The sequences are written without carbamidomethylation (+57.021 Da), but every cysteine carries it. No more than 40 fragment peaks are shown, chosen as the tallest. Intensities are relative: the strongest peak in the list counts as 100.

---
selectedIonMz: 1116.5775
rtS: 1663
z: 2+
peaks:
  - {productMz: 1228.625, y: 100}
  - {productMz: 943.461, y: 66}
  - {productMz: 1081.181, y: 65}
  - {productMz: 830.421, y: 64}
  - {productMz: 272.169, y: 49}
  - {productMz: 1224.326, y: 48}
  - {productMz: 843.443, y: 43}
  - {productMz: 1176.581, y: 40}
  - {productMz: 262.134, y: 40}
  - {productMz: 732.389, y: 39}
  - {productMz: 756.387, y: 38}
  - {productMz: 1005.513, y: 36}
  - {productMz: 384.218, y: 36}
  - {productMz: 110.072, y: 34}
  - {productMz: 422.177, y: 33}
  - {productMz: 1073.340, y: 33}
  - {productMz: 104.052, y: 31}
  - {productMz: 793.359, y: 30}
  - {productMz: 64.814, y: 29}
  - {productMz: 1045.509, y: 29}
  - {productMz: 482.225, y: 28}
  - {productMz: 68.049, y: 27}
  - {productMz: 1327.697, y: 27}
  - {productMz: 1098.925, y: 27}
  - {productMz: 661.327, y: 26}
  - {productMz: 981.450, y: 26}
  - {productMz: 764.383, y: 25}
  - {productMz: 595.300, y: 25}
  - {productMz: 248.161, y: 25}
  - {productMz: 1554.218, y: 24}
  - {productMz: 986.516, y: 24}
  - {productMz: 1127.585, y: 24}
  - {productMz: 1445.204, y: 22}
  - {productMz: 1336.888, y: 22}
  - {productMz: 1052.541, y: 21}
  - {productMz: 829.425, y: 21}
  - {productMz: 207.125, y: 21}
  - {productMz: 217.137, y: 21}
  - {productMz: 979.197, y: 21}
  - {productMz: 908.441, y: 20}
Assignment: LMSESLMLVTALNPHIGYDK
How sure: 90%
Calculated monoisotopic mass: 2231.1330 Da; Precursor error: +3.3 ppm; Matched intensity: 34%; Order not shown by the fragments: L1-L6, M7-L8, P14-H15, G17-K20
What each peak is:
1228.625 → y11
943.461 → y8
1176.581 → b11
110.072 → Imm-H
104.052 → Imm-M
482.225 → y4
1327.697 → y12
661.327 → b6
595.300 → y5
986.516 → b9-18
1127.585 → y10
829.425 → y7
217.137 → a2

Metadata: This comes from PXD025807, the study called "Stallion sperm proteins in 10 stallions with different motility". Biological source: Equus caballus. The sample: material: spermatozoa; method: reversed-phase UHPLC, positive ESI, Q-TOF, auto MS/MS, label-free. The proteins were cleaved with trypsin. How were the ions fragmented? By CID.